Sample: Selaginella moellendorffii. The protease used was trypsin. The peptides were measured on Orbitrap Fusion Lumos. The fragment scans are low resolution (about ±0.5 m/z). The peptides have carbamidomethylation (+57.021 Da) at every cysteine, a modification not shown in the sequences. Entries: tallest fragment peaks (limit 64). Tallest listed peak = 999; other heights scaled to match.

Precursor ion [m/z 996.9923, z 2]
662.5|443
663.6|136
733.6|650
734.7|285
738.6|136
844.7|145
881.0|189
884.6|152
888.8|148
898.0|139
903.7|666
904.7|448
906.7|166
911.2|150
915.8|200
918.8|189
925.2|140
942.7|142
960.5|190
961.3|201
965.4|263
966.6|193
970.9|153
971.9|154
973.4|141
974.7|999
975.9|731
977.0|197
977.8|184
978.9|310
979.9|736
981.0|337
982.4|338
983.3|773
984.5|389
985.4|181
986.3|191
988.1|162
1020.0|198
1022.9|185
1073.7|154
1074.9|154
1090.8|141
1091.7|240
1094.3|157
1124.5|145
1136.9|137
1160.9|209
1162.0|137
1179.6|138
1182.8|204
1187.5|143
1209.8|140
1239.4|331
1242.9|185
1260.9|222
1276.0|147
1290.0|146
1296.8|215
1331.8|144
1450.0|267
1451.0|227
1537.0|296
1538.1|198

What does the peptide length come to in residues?
Residues: 19.

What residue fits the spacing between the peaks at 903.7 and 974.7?
The gap amounts to 71.0; the matching residue is alanine (A) at residue mass 71.0.

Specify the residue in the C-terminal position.
Lysine [K].

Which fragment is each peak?
mz,ion
662.5,y5
663.6,y5 M+1
733.6,y6
734.7,y6 M+1
903.7,y8
904.7,y8 M+1
974.7,y9
975.9,y9 M+1
1073.7,y10 or b11-17
1090.8,b11
1160.9,y11
1162.0,y11 M+1
1260.9,b13
1450.0,y14
1451.0,y14 M+1
1537.0,y15
1538.1,y15 M+1

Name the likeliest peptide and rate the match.
ELDVSSSDSVAGLASWLEK 99%

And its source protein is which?
Uncharacterized protein (SELMODRAFT_83967, D8R3P8), residues 61 to 79 (shared; other genes: 1).

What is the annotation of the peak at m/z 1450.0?
Ion y14 is the peak at m/z 1450.0: the last 14 residues (SSDSVAGLASWLEK), charge 1+.

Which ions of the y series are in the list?
y5, y6, y8, y9, y11, y14 and y15.